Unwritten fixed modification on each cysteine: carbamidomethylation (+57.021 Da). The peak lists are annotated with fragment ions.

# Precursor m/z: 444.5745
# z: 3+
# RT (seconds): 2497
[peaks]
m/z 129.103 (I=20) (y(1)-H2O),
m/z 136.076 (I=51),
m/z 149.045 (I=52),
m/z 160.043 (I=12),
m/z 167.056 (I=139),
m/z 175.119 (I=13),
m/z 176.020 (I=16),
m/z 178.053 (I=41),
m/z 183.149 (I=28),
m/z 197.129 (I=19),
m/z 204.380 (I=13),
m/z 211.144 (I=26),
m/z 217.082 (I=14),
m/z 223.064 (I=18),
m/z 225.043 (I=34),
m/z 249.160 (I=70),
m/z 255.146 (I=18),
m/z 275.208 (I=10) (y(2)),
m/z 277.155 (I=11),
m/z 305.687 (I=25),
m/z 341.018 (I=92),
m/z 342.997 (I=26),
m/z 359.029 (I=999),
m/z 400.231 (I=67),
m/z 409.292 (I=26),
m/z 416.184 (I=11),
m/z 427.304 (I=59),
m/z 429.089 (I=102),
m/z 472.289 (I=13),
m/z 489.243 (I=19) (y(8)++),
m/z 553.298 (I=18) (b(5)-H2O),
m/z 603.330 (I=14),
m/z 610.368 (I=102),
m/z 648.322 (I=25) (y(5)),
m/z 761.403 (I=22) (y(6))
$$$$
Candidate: QLLSELDEEKK
Confidence: probable, 90%
Precursor mass error: +2.7 ppm
Matched intensity: 5%
Cleavages seen: 4 of 10
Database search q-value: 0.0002

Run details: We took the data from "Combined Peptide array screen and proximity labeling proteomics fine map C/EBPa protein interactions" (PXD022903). The sample is from Homo sapiens. Experimental condition: strain: NB4; material: cells; genotype: BirA* ligase only (control); extract: neutravidin pulldown of biotinylated proteins; method: BioID, label-free DDA, Q Exactive HF-X. Proteins were proteolysed with trypsin. Fragmentation | HCD.